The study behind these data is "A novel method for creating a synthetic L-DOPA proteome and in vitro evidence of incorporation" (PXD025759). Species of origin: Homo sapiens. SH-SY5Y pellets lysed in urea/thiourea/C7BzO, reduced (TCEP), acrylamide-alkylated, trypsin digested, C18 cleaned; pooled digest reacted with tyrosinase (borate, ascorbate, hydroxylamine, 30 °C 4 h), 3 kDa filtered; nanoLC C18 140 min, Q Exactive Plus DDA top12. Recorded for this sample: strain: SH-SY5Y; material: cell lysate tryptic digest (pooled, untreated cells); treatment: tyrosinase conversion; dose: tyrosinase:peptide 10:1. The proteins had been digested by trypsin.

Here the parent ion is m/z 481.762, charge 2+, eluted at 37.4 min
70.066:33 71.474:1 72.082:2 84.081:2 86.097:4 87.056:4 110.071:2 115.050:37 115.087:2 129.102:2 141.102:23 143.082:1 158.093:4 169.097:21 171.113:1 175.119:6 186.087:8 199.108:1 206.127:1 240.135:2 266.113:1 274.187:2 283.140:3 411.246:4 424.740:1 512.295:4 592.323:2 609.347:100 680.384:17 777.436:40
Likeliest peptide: (+43.01)-AAPAPTHVR (confidence 0.90)
Matched intensity: 96% | Backbone bonds with an ion: 8 of 8 | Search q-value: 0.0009 | Protein: Neurosecretory protein VGF (VGF, O15240) | Position in protein: 496-504 | Taxon: Homo sapiens | Measured neutral mass: 961.509 Da | Stretches of unproven order: none
Identified fragments: y5 (609.347) | y7 (777.436) | b1 (115.050) | imm(P) (70.066) | int AP-CO (141.102) | int AP (169.097) | y6 (680.384) | b2 (186.087) | y1 (175.119) | y3 (411.246) | y4 (512.295) | a2 (158.093) | a1 (87.056) | b3 (283.140) | imm(H) (110.071) | int APA (240.135) | y5-NH3 (592.323) | y2 (274.187) | imm(V) (72.082) | y8++ (424.740) | int PT (199.108) | int PT-CO (171.113)